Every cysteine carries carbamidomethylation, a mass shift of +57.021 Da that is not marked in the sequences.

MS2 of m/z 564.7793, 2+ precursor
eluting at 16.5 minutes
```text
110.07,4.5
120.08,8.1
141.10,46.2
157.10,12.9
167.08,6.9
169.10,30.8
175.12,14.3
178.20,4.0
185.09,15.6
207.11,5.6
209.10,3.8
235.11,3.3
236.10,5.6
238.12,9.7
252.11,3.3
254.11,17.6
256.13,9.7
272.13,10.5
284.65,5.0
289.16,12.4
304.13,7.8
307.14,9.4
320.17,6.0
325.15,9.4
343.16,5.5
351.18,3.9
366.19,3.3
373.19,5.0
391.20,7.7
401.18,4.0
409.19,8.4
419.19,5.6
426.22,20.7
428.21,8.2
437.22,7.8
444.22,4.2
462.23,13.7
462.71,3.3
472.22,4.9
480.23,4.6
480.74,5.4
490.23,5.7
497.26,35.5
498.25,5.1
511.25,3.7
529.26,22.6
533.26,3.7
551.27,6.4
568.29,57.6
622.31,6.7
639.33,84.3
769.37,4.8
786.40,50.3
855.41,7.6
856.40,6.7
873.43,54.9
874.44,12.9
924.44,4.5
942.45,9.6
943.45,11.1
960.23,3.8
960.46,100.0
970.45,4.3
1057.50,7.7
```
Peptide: APSSFAAAHNR
Match confidence: confident, 99%
PTMs: none; Chemical formula: C48H73N17O15; Monoisotopic mass: 1127.5472 Da; Mass error: -2.8 ppm; Explained intensity: 86%; Residues the ladder does not order: none
Annotated peaks:
y1: 175.12
y2: 289.16
y3: 426.22
y4: 497.26
y5: 568.29
y5^2: 284.65
y6: 639.33
y6^2: 320.17
y7: 786.40
y8: 873.43
y8^2: 437.22
y9: 960.46
y9^2: 480.74
y10: 1057.50
y10^2: 529.26
b2: 169.10
b3: 256.13
b4: 343.16
b5: 490.23
y3-17: 409.19
y4-17: 480.23
y5-17: 551.27
y6-17: 622.31
y7-17: 769.37
y8-18: 855.41
y8-17: 856.40
y8-18^2: 428.21
y9-18: 942.45
b3-18: 238.12
b4-18: 325.15
b5-18: 472.22
a2: 141.10
a5: 462.23
internal PS-28: 157.10
internal PS-18: 167.08
internal PS: 185.09
internal SF-28: 207.11
internal AH: 209.10
internal SF: 235.11
internal HN: 252.11
internal AAAH: 351.18
internal PSSF: 419.19
H immonium: 110.07
F immonium: 120.08
y9-18 13C: 943.45

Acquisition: Conditions of this sample: run type: standard. Fragmentation = HCD. No biological sample was used; the peptides were synthesised.